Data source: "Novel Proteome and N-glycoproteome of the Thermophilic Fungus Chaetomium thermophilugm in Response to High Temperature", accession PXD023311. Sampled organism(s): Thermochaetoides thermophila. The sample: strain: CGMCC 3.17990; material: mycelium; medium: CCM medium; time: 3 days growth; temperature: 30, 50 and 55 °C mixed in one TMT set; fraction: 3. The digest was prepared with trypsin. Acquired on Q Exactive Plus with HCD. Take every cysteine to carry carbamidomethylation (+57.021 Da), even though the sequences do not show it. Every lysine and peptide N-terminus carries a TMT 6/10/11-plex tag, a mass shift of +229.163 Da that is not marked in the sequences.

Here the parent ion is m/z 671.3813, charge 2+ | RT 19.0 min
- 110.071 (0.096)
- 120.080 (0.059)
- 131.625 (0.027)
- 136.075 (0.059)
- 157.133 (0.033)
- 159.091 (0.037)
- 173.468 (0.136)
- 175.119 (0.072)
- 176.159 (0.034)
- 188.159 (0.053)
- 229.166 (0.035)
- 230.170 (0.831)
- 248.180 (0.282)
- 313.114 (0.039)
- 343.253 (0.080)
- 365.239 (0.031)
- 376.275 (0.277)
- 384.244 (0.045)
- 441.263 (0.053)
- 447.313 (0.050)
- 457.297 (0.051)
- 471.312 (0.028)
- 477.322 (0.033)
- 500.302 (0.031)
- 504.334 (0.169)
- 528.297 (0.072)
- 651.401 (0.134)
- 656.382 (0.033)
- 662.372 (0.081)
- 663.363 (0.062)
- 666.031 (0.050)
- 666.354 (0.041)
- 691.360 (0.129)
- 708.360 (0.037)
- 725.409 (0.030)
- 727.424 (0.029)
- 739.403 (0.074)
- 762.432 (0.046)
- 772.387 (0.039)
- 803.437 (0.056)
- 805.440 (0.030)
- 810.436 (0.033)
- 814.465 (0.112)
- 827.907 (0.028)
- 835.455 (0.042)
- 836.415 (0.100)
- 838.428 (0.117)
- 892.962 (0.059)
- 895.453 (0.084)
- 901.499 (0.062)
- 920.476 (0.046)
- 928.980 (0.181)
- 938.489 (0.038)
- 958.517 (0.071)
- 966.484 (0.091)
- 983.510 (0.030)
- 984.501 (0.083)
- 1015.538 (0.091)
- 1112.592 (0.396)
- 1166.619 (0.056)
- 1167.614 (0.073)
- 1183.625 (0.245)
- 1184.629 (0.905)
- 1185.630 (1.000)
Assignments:
376.275 y1+ +K
447.313 y2+ +A
504.334 y3+ +G
651.401 y4+ +F
814.465 y5+ +Y
901.499 y6+ +S
958.517 y7+ +G
1015.538 y8+ +G
384.244 b2+ +PG
441.263 b3+ +G
528.297 b4+ +S
691.360 b5+ +Y
838.428 b6+ +F
895.453 b7+ +G
966.484 b8+ +A
500.302 a4+
663.363 a5+
810.436 a6+
938.489 a8+
662.372 parent-H2O++
120.080 imm. F
136.075 imm. Y
230.170 whole tag
Candidate sequences:
#1 PGGSYFGAK | firm
PTMs: only the fixed ones | Molecular formula: C57[13C]8H98N12[15N]2O16 | Monoisotopic mass: 1340.7494 Da | Mass error: -1.0 ppm | Intensity explained: 37% | Taxon: Chaetomium thermophilum | Precursor neutral mass: 1340.748 Da